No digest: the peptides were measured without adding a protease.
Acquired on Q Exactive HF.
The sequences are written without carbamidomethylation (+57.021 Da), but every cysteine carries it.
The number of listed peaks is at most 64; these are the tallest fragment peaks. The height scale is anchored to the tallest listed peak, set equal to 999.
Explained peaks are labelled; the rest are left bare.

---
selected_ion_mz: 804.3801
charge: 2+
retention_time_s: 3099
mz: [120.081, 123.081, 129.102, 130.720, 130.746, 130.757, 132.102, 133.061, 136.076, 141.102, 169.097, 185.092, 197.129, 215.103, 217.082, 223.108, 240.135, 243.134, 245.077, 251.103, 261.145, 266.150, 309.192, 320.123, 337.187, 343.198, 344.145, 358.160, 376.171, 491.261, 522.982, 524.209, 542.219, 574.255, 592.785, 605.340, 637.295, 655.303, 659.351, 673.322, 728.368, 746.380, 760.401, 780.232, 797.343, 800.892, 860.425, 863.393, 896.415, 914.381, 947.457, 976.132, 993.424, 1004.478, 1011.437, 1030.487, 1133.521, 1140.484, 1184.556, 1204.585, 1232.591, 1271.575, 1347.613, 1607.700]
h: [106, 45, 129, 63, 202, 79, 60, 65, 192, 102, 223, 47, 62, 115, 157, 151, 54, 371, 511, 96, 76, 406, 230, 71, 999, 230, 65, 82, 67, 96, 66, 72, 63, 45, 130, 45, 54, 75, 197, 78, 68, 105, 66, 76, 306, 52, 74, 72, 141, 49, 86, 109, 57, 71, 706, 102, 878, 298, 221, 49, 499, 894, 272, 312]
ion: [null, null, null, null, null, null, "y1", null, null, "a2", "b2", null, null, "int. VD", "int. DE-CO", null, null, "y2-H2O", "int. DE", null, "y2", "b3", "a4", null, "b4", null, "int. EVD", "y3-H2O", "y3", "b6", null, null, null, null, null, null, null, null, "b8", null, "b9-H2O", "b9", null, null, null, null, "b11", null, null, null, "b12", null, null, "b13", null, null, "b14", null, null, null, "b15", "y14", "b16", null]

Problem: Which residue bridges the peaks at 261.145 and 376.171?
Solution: Observed 115.026, residue mass 115.027, matched to aspartate (D).

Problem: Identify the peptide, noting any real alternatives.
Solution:
1. APPAPGPASGGSGEVDEL [confident]

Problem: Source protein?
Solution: Coatomer subunit epsilon (COPE, O14579), residues 2 to 19.

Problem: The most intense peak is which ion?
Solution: The peak at m/z 337.187 is b4: the first 4 residues (APPA), charge 1+.

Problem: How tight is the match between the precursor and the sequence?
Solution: The calculated m/z comes out at 804.3810, for an error of -1.1 ppm.